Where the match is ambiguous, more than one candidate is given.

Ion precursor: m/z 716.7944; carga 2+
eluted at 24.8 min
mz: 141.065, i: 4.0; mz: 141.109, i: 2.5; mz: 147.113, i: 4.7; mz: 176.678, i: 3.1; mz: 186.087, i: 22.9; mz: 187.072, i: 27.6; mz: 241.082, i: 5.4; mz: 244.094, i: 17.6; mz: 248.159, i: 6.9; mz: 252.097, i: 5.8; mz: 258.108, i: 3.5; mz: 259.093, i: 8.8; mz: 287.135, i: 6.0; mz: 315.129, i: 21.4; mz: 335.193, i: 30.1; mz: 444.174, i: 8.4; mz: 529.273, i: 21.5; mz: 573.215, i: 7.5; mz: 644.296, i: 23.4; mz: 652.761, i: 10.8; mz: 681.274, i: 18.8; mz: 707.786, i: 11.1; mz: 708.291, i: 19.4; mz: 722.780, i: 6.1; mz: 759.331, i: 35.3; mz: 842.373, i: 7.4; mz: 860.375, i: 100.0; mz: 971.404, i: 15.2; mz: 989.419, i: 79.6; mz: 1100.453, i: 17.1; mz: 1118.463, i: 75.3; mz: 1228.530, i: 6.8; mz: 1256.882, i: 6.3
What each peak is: y1 +K (147.113), y2 +T (248.159), y3 +S (335.193), y5 +GH (529.273), y6 +D (644.296), y7 +D (759.331), y8 +T (860.375), y9 +E (989.419), y10 +E (1118.463), y12^2+ +GE (652.761), y13^2+ +G (681.274), b3 +AGG (186.087), b4 +E (315.129), b5 +E (444.174), b6 +E (573.215), y8-H2O (842.373), y9-H2O (971.404), y10-H2O (1100.453), a4 (287.135), precursor-H2O^2+ (707.786), precursor-NH3^2+ (708.291), internal GE (187.072), internal EE-H2O (241.082), internal GGE (244.094), internal EE (259.093)
What it could be: {"AGGEEETDDGHSTK": 0.99}
Chemical formula: C55H85N17O28 | Cleavages seen: 12 of 13 | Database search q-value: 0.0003 | Neutral mass: 1431.574 Da | Order not shown by the fragments: G10-H11

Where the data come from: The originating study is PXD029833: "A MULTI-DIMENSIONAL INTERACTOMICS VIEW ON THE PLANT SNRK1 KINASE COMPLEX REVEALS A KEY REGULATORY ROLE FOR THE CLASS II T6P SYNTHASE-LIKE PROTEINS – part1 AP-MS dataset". The sample originates from Arabidopsis thaliana. The digesting enzyme was trypsin.